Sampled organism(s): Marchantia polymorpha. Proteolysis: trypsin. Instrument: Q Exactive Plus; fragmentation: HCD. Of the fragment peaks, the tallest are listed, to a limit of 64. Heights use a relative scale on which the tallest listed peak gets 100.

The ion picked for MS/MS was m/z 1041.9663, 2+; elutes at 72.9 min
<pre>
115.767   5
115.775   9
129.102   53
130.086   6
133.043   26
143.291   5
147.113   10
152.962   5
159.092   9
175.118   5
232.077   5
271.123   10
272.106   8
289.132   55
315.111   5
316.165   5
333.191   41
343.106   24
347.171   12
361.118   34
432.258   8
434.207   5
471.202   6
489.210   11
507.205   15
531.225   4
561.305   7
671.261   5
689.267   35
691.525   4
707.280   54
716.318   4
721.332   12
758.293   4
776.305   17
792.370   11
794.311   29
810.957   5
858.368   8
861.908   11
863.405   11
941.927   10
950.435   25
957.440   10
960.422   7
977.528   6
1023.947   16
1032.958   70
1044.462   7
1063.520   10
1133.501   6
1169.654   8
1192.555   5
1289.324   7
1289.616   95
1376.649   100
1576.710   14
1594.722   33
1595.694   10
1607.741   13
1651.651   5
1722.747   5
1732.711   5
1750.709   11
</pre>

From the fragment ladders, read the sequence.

Charge 2+ and m/z 1041.9663 put the neutral mass of the precursor at 2081.918 Da.

y series read C-terminus first; origin at water plus a proton (19.018):
y1 147.113: +128.095 = K
y2 333.191: +186.078 = W
y3 432.258: +99.067 = V
y4 561.305: +129.047 = E
y5 721.332: +160.027 = C(+57.02)
y6 792.370: +71.038 = A
y7 863.405: +71.035 = A
y8 950.435: +87.030 = S
y9 1063.520: +113.085 = L/I
y10 1192.555: +129.035 = E
y11 1289.616: +97.061 = P
y12 1376.649: +87.033 = S
y? 1594.722: +218.073 = a gap that could be A + M(+15.99), or M + S
Remaining mass between the last y ion and MH+: 488.20 = a gap (residues unknown)

b ions in order from the N-terminus, measured from a proton (1.007):
b? 361.118: +360.111 = a gap (residues unknown)
b? 489.210: +128.092 = K
b? 707.280: +218.070 = a gap that could be A + M(+15.99), or M + S
b? 794.311: +87.031 = S
b? 1133.501: +339.190 = a gap (residues unknown)

The steps fix {360.111}K{218.070}SPELSAAC[Carbamidomethyl]EVWK, where a mass stands for residues that they leave open. L stands for leucine or isoleucine, which have the same mass.

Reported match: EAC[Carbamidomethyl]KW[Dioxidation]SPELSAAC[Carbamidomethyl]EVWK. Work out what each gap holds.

The gap of 360.111 is EAC[Carbamidomethyl], calculated 360.110.
The gap of 218.070 is W[Dioxidation], calculated 218.069.
Whole peptide: calculated 2081.919 Da, measured 2081.918.

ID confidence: fairly high, 90%
Interpreted peaks: 129.10 = y(1)-H2O+, 130.09 = y(1)-NH3+, 133.04 = immonium C(cam), 147.11 = y(1)+, 159.09 = immonium W, 232.08 = int AC[Carbamidomethyl], 289.13 = int C[Carbamidomethyl]K, 316.17 = y(2)-NH3+, 333.19 = y(2)+, 343.11 = b(3)-H2O+, 347.17 = int KW[Dioxidation], 361.12 = b(3)+, 432.26 = y(3)+, 471.20 = b(4)-H2O+, 489.21 = b(4)+, 561.31 = y(4)+, 689.27 = b(5)-H2O+, 707.28 = b(5)+, 721.33 = y(5)+, 776.31 = b(6)-H2O+, 792.37 = y(6)+, 794.31 = b(6)+, 861.91 = y(14)++, 863.41 = y(7)+, 941.93 = y(15)++, 950.44 = y(8)+, 1032.96 = prec-H2O++, 1063.52 = y(9)+, 1133.50 = b(9)+, 1192.56 = y(10)+, 1289.62 = y(11)+, 1376.65 = y(12)+, 1576.71 = y(13)-H2O+, 1594.72 = y(13)+, 1651.65 = b(14)+, 1732.71 = b(15)-H2O+